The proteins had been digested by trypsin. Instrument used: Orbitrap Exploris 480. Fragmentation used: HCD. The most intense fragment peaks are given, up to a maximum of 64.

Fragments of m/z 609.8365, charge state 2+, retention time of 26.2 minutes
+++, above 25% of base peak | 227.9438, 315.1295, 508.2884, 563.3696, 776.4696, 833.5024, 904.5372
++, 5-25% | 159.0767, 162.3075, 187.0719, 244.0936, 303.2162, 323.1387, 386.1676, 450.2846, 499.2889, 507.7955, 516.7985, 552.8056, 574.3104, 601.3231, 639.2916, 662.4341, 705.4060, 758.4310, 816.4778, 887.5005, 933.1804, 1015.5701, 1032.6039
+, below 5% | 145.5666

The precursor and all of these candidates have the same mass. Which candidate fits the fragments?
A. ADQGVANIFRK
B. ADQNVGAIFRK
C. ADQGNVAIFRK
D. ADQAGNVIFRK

(D)
Count of matched b and y ions: 9 for A, 9 for B, 9 for C and 13 for D.

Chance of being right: 99%
Ion assignments: 303.2162 y_2 +RK; 450.2846 y_3 +F; 563.3696 y_4 +I; 662.4341 y_5 +V; 776.4696 y_6 +N; 833.5024 y_7 +G; 904.5372 y_8 +A; 1032.6039 y_9 +Q; 516.7985 y_9(2+); 574.3104 y_10(2+) +D; 187.0719 b_2 +AD; 315.1295 b_3 +Q; 386.1676 b_4 +A; 816.4778 y_7-NH3; 887.5005 y_8-NH3; 1015.5701 y_9-NH3; 508.2884 y_9-NH3(2+); 159.0767 a_2; 601.3231 p-NH3(2+); 244.0936 internal DQ